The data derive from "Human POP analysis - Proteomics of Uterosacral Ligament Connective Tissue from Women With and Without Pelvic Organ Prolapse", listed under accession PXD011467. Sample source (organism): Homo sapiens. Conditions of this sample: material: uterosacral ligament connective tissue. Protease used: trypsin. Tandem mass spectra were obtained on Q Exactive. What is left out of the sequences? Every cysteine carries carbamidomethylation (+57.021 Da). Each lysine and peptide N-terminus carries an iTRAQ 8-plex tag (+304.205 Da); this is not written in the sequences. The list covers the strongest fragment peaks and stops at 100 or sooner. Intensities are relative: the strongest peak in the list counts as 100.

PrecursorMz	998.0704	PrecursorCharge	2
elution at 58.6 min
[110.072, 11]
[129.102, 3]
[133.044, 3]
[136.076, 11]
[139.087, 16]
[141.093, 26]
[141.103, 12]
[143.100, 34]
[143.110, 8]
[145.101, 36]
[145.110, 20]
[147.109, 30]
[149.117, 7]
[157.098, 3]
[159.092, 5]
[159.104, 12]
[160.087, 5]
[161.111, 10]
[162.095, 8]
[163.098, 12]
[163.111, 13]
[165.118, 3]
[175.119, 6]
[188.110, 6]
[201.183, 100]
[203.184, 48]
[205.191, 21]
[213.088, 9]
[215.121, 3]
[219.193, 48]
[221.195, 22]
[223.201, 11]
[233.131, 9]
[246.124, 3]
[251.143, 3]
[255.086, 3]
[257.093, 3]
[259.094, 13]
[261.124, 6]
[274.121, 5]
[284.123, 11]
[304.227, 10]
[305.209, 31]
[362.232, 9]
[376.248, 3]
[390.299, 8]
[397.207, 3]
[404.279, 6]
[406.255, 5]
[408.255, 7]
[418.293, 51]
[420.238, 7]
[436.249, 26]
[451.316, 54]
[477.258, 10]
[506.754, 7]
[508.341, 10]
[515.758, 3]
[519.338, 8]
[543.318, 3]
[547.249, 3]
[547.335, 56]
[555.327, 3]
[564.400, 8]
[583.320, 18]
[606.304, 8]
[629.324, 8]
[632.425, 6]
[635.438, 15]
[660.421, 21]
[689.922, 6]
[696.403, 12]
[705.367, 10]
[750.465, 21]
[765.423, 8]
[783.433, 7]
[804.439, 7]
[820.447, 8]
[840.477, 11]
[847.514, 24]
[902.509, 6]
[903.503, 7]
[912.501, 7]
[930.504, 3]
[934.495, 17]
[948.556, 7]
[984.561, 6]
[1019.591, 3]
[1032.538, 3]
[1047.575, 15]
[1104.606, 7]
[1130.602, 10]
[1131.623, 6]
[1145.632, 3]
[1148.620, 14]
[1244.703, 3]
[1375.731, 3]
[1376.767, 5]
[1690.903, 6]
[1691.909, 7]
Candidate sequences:
1. LEICNLTPDALK	firm, 99%
Modified residues: only the fixed ones; Calculated monoisotopic mass: 1994.1332 Da; Precursor mass error: -3.5 ppm; Intensity explained: 31%; Bond coverage: 11 of 11; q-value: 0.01; Taxon: Homo sapiens; Precursor neutral mass: 1994.126 Da
What each peak is:
- b2, 547.335
- y1, 451.316
- b1, 418.293
- intact tag, 305.209
- y5, 847.514
- b3, 660.421
- y4, 750.465
- b5, 934.495
- y3, 635.438
- b6, 1047.575
- b7, 1148.620
- internal PDA, 284.123
- b7-H2O, 1130.602
- b4, 820.447
- a2, 519.338
- y2, 564.400
- a1, 390.299
- y6, 948.556
- a3, 632.425
- immonium C(cam), 133.044
- internal PDAL, 397.207